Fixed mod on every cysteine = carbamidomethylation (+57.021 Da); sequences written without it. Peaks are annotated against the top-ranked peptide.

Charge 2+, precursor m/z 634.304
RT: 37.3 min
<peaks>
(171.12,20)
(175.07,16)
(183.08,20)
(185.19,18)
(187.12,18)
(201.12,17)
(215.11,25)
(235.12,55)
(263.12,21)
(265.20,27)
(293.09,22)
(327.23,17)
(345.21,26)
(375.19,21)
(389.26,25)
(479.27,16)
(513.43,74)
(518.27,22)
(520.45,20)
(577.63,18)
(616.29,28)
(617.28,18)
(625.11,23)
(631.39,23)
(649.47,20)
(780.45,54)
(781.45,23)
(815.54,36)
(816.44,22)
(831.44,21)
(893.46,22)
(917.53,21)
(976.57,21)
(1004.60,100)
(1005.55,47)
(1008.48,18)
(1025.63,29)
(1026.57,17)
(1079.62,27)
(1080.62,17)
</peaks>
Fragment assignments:
- 175.07: y1
- 389.26: y3
- 520.45: y4
- 649.47: y5
- 780.45: y6
- 893.46: y7
- 1008.48: y8
- 1079.62: y9
- 375.19: b4
- 631.39: y5-H2O
- 171.12: b2-H2O
- 781.45: y6 13C
- 1080.62: y9 13C
Sequence: TSADIMEMITR [confident, 99%]
Modified residues: none
Molecular formula: C51H90N14O19S2
Theoretical neutral mass: 1266.5948 Da
Bond coverage: 8 of 10
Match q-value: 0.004
Measured neutral mass: 1266.593 Da

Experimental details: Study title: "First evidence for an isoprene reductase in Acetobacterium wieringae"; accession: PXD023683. Sample details: organism: enrichment culture (Acetobacterium wieringae and Comamonas sp.); material: cells; medium: H2/bicarbonate minimal medium; treatment: isoprene; time: 10 days. Digestion of the proteins employed trypsin. Instrument: Orbitrap Fusion Lumos; fragmentation: HCD. Fragments were measured at unit resolution, so match them within 0.5 m/z.